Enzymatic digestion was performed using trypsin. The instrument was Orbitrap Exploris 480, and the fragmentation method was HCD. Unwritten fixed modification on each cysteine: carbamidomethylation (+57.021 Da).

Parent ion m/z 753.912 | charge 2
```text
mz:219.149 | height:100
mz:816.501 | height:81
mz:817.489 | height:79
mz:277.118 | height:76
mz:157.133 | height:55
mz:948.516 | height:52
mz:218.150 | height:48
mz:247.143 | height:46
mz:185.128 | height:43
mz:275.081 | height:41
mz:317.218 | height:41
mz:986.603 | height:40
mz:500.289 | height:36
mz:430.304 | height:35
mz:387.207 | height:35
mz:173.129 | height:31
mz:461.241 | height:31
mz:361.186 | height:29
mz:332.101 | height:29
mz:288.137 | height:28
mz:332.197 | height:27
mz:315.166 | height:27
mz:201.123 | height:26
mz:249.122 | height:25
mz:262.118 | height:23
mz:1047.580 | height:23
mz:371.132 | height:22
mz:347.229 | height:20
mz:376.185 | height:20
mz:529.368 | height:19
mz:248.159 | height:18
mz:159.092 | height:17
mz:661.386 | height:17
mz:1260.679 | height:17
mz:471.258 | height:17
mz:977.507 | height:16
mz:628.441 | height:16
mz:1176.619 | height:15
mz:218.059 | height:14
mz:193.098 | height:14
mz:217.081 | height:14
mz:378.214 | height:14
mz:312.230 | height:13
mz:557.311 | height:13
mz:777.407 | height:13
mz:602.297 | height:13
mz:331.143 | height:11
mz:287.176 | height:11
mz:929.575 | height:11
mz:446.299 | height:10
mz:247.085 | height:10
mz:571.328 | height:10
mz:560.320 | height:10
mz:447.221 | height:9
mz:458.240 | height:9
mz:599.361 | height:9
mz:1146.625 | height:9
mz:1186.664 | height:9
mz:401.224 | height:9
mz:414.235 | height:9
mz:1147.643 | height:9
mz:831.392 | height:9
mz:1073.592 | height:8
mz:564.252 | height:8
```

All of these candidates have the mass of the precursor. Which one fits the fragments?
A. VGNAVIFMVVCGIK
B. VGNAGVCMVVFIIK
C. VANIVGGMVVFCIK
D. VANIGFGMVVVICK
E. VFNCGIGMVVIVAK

E: VFNCGIGMVVIVAK.

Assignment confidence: secure
Annotated peaks:
218.15,y2
317.22,y3
430.30,y4
529.37,y5
628.44,y6
816.50,y8
929.58,y9
986.60,y10
1146.63,y11
1260.68,y12
247.14,b2
361.19,b3
201.12,y2-NH3
219.15,a2
288.14,internal GMV
312.23,internal VVI
331.14,internal CGI
332.10,internal NCG
387.21,internal GMVV